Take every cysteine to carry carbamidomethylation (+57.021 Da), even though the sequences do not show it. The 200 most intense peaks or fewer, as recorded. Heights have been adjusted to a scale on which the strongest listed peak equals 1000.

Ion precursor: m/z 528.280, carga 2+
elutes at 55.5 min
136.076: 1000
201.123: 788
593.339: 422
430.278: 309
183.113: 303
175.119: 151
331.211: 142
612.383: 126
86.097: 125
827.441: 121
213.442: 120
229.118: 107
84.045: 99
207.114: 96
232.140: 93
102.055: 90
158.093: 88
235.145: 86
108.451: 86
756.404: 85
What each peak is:
mz,ion
136.076,immonium Y
201.123,a2+
593.339,y5+
430.278,y4+
175.119,y1+
331.211,y3+
827.441,y7+
229.118,b2+
84.045,immonium E-H2O
232.140,y2+
102.055,a1+
158.093,y1-NH3+
756.404,y6+
Call: EVAYYVVGR - very strong, 99%
Calculated mass: 1054.5447 Da
Explained intensity: 79%
Bond coverage: 7 of 8
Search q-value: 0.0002
Neutral mass: 1054.545 Da

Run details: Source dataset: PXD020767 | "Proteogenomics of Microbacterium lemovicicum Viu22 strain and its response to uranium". Sample source (organism): Microbacterium sp. LEw-1055. Recorded for this sample: strain: Viu22. Protease for the digest: trypsin. Spectra from Q Exactive HF.